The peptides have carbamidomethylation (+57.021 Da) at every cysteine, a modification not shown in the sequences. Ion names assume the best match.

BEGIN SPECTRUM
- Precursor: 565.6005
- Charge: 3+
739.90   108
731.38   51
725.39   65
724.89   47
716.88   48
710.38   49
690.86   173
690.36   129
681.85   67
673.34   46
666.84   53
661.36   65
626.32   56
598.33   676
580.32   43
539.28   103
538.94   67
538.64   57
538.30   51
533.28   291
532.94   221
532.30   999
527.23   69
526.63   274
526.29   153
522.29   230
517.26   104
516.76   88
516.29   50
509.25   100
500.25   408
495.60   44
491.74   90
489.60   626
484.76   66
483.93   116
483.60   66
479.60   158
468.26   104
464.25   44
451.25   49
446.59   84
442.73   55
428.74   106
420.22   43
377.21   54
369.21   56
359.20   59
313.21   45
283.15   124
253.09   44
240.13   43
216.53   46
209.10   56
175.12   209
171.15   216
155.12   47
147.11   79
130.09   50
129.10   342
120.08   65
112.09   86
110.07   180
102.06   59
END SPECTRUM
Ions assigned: none
Leading candidate: no reliable match
Neutral mass: 1693.780 Da

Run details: The sample was obtained from Homo sapiens. Sample details: material: cultured cells (cell line). Source instrument: Q Exactive HF.